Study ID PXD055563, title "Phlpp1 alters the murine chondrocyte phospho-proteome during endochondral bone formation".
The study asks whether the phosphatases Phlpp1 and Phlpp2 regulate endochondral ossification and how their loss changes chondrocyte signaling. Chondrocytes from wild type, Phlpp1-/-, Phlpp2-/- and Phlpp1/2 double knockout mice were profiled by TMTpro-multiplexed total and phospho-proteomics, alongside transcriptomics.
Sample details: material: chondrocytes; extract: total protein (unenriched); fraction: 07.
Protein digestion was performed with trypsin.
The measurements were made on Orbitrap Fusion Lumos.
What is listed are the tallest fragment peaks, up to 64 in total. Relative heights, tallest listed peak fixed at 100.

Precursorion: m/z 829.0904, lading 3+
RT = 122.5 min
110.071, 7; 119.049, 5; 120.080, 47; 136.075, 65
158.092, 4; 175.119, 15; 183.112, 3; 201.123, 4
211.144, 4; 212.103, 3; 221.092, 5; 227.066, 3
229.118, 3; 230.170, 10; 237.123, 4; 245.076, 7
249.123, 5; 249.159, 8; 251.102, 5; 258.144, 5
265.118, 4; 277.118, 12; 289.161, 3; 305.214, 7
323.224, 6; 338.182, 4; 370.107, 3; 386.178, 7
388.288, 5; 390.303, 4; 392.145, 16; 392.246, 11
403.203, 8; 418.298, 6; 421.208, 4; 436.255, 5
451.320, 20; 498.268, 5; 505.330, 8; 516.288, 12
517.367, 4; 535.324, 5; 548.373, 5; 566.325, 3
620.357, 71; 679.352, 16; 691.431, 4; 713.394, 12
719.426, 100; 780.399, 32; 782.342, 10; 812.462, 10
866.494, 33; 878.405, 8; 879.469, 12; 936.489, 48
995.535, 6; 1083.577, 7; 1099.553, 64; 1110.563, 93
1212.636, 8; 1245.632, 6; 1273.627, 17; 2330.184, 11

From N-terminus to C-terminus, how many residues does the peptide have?
The peptide is 18 residues long.

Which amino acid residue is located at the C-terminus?
Arginine, written R.

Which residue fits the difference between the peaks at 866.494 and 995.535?
A residue mass of 129.043, that of glutamate (E), matches the observed gap of 129.041.

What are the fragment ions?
{"y1": 175.119, "y2": 289.161, "y3": 403.203, "y4": 516.288, "y5": 679.352, "y6": 780.399, "y7": 879.469, "y8": 936.489, "y9": 1099.553, "y10": 1212.636, "b1": 392.246, "b2": 505.330, "b3": 620.357, "b4": 719.426, "b5": 866.494, "b6": 995.535, "b7": 1110.563, "b8": 1273.627, "y1-NH3": 158.092, "y3-NH3": 386.178, "a4": 691.431, "a8": 1245.632, "int(VT-H2O)": 183.112, "int(VT)": 201.123, "int(YG)": 221.092, "int(ED-H2O)": 227.066, "int(ID)": 229.118, "int(TY-CO)": 237.123, "int(ED)": 245.076, "int(FE-CO)": 249.123, "int(GVT)": 258.144, "int(TY)": 265.118, "int(FE)": 277.118, "int(FED)": 392.145, "int(YGVT)": 421.208, "Imm-F": 120.080, "Imm-Y": 136.075, "cleaved tag": 305.214}

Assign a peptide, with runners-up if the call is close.
(tmtpro)-SIDVFEDYIYGVTYINNR
Estimated probability: 0.99

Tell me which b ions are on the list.
b1, b2, b3, b4, b5, b6, b7 and b8.

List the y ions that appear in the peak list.
y1, y2, y3, y4, y5, y6, y7, y8, y9 and y10.